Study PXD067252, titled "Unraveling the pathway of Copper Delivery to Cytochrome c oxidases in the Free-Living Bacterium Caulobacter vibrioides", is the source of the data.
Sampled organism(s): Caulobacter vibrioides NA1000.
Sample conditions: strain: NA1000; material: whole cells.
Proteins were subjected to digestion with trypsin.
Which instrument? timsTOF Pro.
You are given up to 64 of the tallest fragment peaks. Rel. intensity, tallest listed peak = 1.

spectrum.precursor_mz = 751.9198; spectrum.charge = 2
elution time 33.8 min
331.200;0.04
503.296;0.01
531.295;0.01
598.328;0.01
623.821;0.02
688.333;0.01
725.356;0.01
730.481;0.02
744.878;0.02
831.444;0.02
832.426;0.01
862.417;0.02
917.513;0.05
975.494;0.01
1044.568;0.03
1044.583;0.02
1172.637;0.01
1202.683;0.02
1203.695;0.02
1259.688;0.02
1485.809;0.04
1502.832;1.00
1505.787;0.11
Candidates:
  SGRPLSFSLVQSPK - 90%
PTMs: none
Molecular formula: C67H111N19O20
Error: -0.2 ppm
Bond coverage: 6 of 13
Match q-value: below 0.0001
Organism: Caulobacter vibrioides
Stretches of unproven order: S1-R3, P4-S6, F7-S8, L9-V10, P13-K14
Peaks accounted for: 331.200 (y3) | 598.328 (b6) | 832.426 (b8) | 1044.583 (b10) | 1172.637 (b11) | 1202.683 (y11) | 1203.695 (y11 iso1) | 1259.688 (b12) | 1502.832 (prec)